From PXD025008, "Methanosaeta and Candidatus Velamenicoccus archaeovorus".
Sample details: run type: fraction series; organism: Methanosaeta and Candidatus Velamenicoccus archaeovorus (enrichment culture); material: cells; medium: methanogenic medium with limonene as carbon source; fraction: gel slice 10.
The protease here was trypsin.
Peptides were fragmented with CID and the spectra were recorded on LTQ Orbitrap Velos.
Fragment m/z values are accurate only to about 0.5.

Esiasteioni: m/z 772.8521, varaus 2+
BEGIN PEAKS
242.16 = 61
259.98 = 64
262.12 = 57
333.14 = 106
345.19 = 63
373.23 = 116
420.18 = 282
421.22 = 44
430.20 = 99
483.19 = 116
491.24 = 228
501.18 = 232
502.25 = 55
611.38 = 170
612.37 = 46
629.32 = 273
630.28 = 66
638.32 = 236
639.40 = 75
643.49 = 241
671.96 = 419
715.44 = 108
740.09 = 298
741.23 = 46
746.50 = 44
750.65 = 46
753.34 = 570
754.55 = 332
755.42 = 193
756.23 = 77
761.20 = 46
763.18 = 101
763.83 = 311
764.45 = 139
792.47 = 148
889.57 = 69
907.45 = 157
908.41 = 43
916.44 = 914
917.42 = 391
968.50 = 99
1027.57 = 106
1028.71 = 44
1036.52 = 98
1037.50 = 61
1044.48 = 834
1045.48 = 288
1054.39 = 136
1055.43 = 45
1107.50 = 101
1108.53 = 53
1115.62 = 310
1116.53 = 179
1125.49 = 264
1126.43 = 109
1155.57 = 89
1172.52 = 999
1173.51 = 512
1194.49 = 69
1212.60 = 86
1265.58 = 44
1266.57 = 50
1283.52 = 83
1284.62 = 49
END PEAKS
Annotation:
b3-H2O	242.16
b3	259.98
y2	262.12
y3	333.14
a4	345.19
b4	373.23
y4	420.18
y4 isotope	421.22
b5	430.20
b6-H2O	483.19
y5	491.24
b6	501.18
b6 isotope	502.25
b7	629.32
b7 isotope	630.28
y6	638.32
y6 isotope	639.40
y12++	643.49
y13++	671.96
y14++	715.44
y7	753.34
precursor-H2O++	763.83
b8	792.47
b9	907.45
b9 isotope	908.41
y8	916.44
y8 isotope	917.42
b10-H2O	1036.52
y9	1044.48
y9 isotope	1045.48
b10	1054.39
b10 isotope	1055.43
b11-H2O	1107.50
y10	1115.62
y10 isotope	1116.53
b11	1125.49
b11 isotope	1126.43
y11-NH3	1155.57
y11	1172.52
y11 isotope	1173.51
b12-H2O	1194.49
b12	1212.60
b13-H2O	1265.58
b13-NH3	1266.57
b13	1283.52
b13 isotope	1284.62
Leading candidate: DSGLGAQYDFASASR 99%
PTMs: none; Chemical formula: C65H97N19O25; Error: -0.4 ppm; Share of listed intensity explained: 83%; Backbone bonds with an ion: 13 of 14; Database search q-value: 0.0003